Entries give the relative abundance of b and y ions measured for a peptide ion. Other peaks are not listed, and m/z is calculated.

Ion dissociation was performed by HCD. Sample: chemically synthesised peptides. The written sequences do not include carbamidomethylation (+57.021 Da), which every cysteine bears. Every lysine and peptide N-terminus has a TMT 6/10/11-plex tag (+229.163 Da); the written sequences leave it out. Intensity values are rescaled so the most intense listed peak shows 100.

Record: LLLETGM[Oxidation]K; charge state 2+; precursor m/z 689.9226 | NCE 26
343.254[100] b1|376.276[33] y1|456.338[88] b2|569.422[63] b3|580.333[23] y3|
681.380[61] y4|698.465[68] b4|799.513[31] b5|810.423[49] y5|856.534[11] b6|
923.507[41] y6|1003.570[11] b7|1036.591[56] y7

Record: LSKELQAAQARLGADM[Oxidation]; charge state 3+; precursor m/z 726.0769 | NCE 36
166.053[15] y1|281.080[18] y2|343.254[29] b1|352.117[2] y3|394.276[13] b3++|
409.139[4] y4|430.286[7] b2|458.797[98] b4++|515.339[58] b5++|522.223[4] y5|
579.368[100] b6++|614.887[64] b7++|650.405[55] b8++|678.324[2] y6|714.435[44] b9++|
749.953[24] b10++|828.004[2] b11++|877.420[2] y8|913.057[4] b13++|916.587[4] b4|
917.488[5] y15++|948.457[4] y9|1006.089[4] b15++|1019.494[5] y10|1029.671[4] b5|
1147.552[4] y11|1157.729[2] b6

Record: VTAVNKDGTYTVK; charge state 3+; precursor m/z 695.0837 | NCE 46
329.239[92] b1|376.276[100] y1|430.286[83] b2|475.344[38] y2|501.323[95] b3|
576.392[35] y3|593.863[23] b7++|600.392[42] b4|622.374[6] b8++|672.898[6] b9++|
714.435[29] b5|739.455[16] y4|742.430[4] y9++|754.430[5] b10++|840.503[7] y5|
897.524[28] y6|1012.551[13] y7

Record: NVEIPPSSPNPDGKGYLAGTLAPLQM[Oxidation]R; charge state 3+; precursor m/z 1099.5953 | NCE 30
175.119[6] y1|344.213[10] b1|443.282[13] b2|572.324[52] b3|660.350[6] y5|
685.408[100] b4|731.387[6] y6|782.461[3] b5|879.514[23] b6|911.016[39] y15++|
946.020[6] b14++|966.546[3] b7|974.531[3] b15++|1002.540[6] y9|1017.056[6] y17++|
1053.578[6] b8|1056.062[6] b16++|1073.577[10] y10|1112.604[6] b17++|1122.604[10] y19++|
1148.123[3] b18++|1227.157[3] b20++|1258.162[3] y22++|1264.673[6] b10|1283.699[3] b21++|
1306.689[52] y23++|1319.218[10] b22++|1406.746[3] y13|1427.752[3] y25++|1476.753[10] b12

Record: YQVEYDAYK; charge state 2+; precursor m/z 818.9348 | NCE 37
376.276[99] y1|393.234[74] b1|521.292[100] b2|539.339[37] y2|610.376[59] y3|
620.361[41] b3|725.403[21] y4|749.403[54] b4|888.466[15] y5|912.466[14] b5|
1017.509[17] y6|1027.493[46] b6|1098.531[14] b7|1116.578[18] y7

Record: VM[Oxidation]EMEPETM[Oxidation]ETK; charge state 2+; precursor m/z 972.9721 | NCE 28
329.239[80] b1|376.276[60] y1|477.323[60] y2|605.317[40] b3|736.357[20] b4|
854.449[20] y5|865.400[100] b5|1080.544[80] y7

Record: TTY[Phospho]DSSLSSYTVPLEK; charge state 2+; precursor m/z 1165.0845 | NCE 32
331.218[6] b1|376.276[26] y1|432.266[3] b2|505.318[10] y2|618.402[2] y3|
675.295[2] b3|715.455[100] y4|790.322[18] b4|814.524[9] y5|877.354[3] b5|
915.571[9] y6|964.386[2] b6|1077.470[6] b7|1252.699[9] y9|1365.783[2] y10|
1414.598[2] b10|1452.815[2] y11|1515.645[2] b11|1539.847[5] y12|1614.714[7] b12|
1953.893[2] b15